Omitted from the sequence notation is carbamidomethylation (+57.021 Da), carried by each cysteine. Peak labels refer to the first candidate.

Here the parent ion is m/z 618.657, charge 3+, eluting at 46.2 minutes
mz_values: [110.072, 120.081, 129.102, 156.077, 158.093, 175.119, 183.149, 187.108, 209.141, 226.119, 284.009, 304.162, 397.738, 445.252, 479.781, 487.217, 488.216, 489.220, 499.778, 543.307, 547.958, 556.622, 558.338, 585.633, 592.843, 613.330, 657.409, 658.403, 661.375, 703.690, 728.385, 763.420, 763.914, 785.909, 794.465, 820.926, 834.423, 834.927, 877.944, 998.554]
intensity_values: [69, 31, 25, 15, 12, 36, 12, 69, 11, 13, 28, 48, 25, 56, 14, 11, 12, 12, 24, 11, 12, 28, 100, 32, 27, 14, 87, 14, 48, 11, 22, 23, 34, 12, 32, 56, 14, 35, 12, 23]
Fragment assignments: [(175.119, "y1"), (445.252, "y4"), (558.338, "y5"), (657.409, "y6"), (794.465, "y7"), (397.738, "y7^2"), (998.554, "y9"), (499.778, "y9^2"), (728.385, "y13^2"), (785.909, "y14^2"), (834.423, "y15^2"), (556.622, "y15^3"), (877.944, "y16^2"), (585.633, "y16^3"), (187.108, "b2"), (158.093, "y1-NH3"), (110.072, "imm H"), (120.081, "imm F")]
Sequences that fit:
1) VSPDKDVDGFHVINVGR | near certain
PTMs: none | Theoretical neutral mass: 1852.9432 Da | Share of listed intensity explained: 58% | Bond coverage: 10 of 16 | Taxon: Homo sapiens | Order not fixed by the main ion series: K5-D8, G9-F10, N14-G16

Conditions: Sample species: Homo sapiens. Which fragmentation method? HCD.